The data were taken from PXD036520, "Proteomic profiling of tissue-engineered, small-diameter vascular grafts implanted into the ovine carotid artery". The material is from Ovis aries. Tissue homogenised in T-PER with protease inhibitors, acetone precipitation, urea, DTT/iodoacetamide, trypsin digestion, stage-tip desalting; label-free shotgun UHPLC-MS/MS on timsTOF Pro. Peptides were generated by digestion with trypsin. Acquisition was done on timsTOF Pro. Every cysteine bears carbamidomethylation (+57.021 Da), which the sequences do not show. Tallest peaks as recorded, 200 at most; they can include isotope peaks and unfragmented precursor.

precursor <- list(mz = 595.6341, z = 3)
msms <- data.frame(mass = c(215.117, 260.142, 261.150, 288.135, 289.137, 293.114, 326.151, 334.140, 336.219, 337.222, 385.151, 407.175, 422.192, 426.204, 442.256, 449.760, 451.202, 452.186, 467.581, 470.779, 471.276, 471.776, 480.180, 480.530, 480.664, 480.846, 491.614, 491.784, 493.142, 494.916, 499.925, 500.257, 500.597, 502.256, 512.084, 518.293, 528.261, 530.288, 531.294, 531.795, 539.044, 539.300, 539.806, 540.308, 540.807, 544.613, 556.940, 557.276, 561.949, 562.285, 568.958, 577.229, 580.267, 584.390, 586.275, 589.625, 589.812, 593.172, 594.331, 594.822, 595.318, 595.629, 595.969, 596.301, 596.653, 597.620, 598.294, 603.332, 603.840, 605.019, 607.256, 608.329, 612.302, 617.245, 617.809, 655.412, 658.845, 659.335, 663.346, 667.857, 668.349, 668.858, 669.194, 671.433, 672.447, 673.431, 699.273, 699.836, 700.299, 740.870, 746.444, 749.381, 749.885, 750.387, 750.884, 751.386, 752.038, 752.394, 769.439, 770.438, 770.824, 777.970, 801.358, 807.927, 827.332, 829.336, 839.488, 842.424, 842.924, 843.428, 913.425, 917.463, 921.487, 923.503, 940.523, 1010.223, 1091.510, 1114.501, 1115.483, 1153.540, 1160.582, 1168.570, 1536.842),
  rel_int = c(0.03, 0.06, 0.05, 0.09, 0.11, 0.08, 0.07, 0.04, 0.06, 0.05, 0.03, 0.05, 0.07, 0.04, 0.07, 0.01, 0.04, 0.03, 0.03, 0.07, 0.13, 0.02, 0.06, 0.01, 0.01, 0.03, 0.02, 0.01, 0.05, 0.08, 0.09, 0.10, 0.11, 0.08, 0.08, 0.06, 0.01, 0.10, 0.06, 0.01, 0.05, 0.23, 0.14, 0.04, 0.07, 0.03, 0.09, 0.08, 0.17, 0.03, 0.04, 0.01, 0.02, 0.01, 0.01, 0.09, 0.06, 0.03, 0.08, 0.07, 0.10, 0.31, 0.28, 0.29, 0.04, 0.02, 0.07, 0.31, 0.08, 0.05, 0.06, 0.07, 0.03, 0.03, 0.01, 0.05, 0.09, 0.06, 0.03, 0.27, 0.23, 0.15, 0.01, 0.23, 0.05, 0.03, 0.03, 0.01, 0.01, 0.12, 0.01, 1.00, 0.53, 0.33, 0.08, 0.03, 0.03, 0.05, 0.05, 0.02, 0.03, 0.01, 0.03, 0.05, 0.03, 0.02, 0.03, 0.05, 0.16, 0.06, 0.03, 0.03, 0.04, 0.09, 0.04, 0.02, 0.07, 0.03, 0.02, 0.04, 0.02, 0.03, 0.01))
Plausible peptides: {"TWYEQHGPDLNLRR": "99%"}
Modifications: none
Elemental formula: C79H117N25O23
Observed mass: 1783.880 Da
Explained peaks: [(260.142, "a2"), (288.135, "b2"), (293.114, "int(YE)"), (336.219, "y5^2"), (442.256, "y7^2"), (451.202, "b3"), (470.779, "y8^2"), (499.925, "y12^3"), (500.257, "y12^3 isotope"), (530.288, "y9-18^2"), (539.300, "y9^2"), (539.806, "y9^2 isotope"), (540.308, "y9^2 2nd isotope"), (561.949, "y13^3"), (562.285, "y13^3 isotope"), (589.625, "precursor-18^3"), (603.332, "y10^2"), (607.256, "int(WYEQ)"), (658.845, "y11-18^2"), (659.335, "y11-17^2"), (667.857, "y11^2"), (671.433, "y5"), (740.870, "y12-17^2"), (749.381, "y12^2"), (749.885, "y12^2 isotope"), (750.387, "y12^2 2nd isotope"), (750.884, "y12^2 3rd isotope"), (769.439, "y6-17"), (770.438, "y6-17 isotope"), (827.332, "b6-18"), (842.424, "y13^2"), (923.503, "y8-17"), (940.523, "y8")]